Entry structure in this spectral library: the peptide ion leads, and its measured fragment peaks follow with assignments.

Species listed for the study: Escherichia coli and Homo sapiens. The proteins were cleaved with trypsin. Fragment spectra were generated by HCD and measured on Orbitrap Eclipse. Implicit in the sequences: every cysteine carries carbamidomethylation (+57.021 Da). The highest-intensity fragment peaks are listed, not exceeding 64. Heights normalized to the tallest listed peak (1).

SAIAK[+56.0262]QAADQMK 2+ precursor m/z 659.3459
101.071   0.07 = imm(Q)
110.071   0.12
129.066   0.06
129.102   0.29 = y1-18
130.086   0.09 = y1-17
131.081   0.09 = a2
140.107   0.50
147.113   0.21 = y1
157.133   0.09 = int AI-28
159.076   0.12 = b2
175.119   0.16
181.549   0.13
185.128   0.08 = int AI
199.180   0.14
223.155   0.06
227.139   0.08
227.175   0.07
244.092   0.06 = int DQ
244.165   0.07 = a3
256.166   0.19 = int AK[+56.0262]
272.161   0.36 = b3
278.153   0.11 = y2
286.140   0.15
313.187   0.11 = int K[+56.0262]Q
331.125   0.09
343.198   0.14 = b4
369.250   0.09 = int IAK[+56.0262]
371.229   0.06
384.224   0.14 = int AK[+56.0262]Q
389.186   0.09 = y3-17
399.224   0.13
400.227   0.16
406.212   0.11 = y3
428.287   0.15
485.316   0.06
488.250   0.15 = y8^2+
521.239   0.17 = y4
523.769   0.07 = y9^2+
527.318   0.07 = b5
580.311   0.06 = y10^2+
592.276   0.23 = y5
608.825   0.08
617.339   0.38
646.371   0.06
650.343   0.07 = precursor-18^2+
650.838   0.07 = precursor-17^2+
663.313   0.50 = y6
710.371   0.29
716.405   0.08
717.408   0.11
745.890   0.15
773.360   0.12 = y7-18
774.346   0.16 = y7-17
774.401   1.00
791.372   0.44 = y7
823.934   0.22
881.450   0.07
901.529   0.07
975.493   0.41 = y8
990.525   0.10
1046.529   0.63 = y9
1090.504   0.06
1091.508   0.07
1159.611   0.08 = y10
Posterior probability: 0.90

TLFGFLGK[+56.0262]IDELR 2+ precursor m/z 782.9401
110.071   0.10
120.081   0.57 = imm(F)
129.102   0.16
136.075   0.32
140.107   0.42
147.113   0.13
175.119   0.35 = y1
181.548   0.69
183.149   0.70
185.165   0.09
187.144   0.46 = a2
197.128   0.11 = b2-18
199.180   0.12
201.123   0.18
211.144   1.00
212.103   0.11
213.159   0.11
215.139   0.35 = b2
217.134   0.09
228.134   0.09
233.164   0.09
235.144   0.28
242.150   0.11
243.134   0.11
263.139   0.32
288.203   0.11 = y2
298.176   0.10
310.212   0.52
324.228   0.08
342.203   0.16
352.165   0.15 = int FGF
417.245   0.11 = y3
423.297   0.11
490.303   0.24
524.273   0.09
532.272   0.13 = y4
552.340   0.17
645.355   0.14 = y5
797.463   0.89
798.466   0.96
829.480   0.12 = y6
847.493   0.15
886.500   0.79 = y7
897.454   0.09
912.487   0.17
913.493   0.31
999.583   0.38 = y8
1011.558   0.14
1012.561   0.32
1075.605   0.10
1139.555   0.10
1140.592   0.16
1141.602   0.36
1146.649   0.15 = y9
1189.687   0.10
1203.671   0.42 = y10
1253.688   0.13
1254.687   0.51
1281.679   0.36
1302.768   0.10
1350.739   0.21 = y11
1353.750   0.22
1354.634   0.09
1355.649   0.10
Posterior probability: 0.90